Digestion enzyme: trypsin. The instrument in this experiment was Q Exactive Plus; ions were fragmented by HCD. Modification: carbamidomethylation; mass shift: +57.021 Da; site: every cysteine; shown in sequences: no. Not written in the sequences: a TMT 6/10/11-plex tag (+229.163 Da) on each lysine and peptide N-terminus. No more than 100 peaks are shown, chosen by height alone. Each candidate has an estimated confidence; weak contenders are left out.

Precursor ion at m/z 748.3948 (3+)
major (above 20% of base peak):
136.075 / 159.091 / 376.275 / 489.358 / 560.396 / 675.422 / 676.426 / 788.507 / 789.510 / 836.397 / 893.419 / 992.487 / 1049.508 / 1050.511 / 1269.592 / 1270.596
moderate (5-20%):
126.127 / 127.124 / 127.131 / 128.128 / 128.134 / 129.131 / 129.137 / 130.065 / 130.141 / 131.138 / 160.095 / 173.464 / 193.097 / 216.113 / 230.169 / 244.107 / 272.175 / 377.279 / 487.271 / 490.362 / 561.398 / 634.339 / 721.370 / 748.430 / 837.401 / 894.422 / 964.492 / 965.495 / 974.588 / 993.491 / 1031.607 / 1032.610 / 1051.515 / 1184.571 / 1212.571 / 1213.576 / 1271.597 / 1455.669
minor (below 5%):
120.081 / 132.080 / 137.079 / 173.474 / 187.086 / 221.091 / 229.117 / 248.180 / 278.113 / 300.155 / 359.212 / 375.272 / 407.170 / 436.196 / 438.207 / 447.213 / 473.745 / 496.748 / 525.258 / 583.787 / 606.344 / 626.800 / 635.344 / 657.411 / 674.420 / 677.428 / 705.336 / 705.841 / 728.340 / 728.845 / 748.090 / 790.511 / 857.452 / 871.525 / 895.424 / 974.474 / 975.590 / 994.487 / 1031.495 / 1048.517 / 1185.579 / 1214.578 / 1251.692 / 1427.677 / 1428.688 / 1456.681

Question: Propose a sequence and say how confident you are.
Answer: EQFSDGVGYGWIDALK, probability 99%

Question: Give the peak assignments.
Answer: 675.422 = y4 | 159.091 = imm(W) | 1269.592 = b10 | 1049.508 = b8 | 376.275 = y1 | 788.507 = y5 | 893.419 = b6 | 560.396 = y3 | 992.487 = b7 | 489.358 = y2 | 1270.596 = b10 M+1 | 136.075 = imm(Y) | 676.426 = y4 M+1 | 1050.511 = b8 M+1 | 836.397 = b5 | 789.510 = y5 M+1 | 1212.571 = b9 | 1031.607 = y7 | 894.422 = b6 M+1 | 993.491 = b7 M+1 | 244.107 = internal GW | 561.398 = y3 M+1 | 964.492 = a7 | 1271.597 = b10 M+2 | 1213.576 = b9 M+1 | 230.169 = tag ion | 487.271 = b2 | 837.401 = b5 M+1 | 634.339 = b3 | 490.362 = y2 M+1 | 129.137 = tag reporter | 1032.610 = y7 M+1 | 131.138 = tag reporter | 974.588 = y6 | 377.279 = y1 M+1 | 1184.571 = a9 | 130.141 = tag reporter | 721.370 = b4 | 127.131 = tag reporter | 216.113 = internal GW-CO | 128.128 = tag reporter | 1051.515 = b8 M+2 | 126.127 = tag reporter | 965.495 = a7 M+1 | 128.134 = tag reporter | 160.095 = imm(W) M+1 | 193.097 = internal GY-CO | 1455.669 = b11 | 127.124 = tag reporter | 129.131 = tag reporter | 278.113 = internal GYG | 221.091 = internal GY | 1185.579 = a9 M+1 | 1427.677 = a11 | 1031.495 = b8-H2O | 994.487 = b7 M+2 | 1456.681 = b11 M+1 | 359.212 = b1 | 229.117 = internal ID | 120.081 = imm(F) | 1214.578 = b9 M+2 | 790.511 = y5 M+2 | 895.424 = b6 M+2 | 635.344 = b3 M+1 | 1251.692 = y9 | 974.474 = b7-H2O | 677.428 = y4 M+2 | 975.590 = y6 M+1 | 1428.688 = a11 M+1 | 657.411 = y4-H2O | 300.155 = internal IDA | 407.170 = internal YGW | 606.344 = a3 | 137.079 = imm(Y) M+1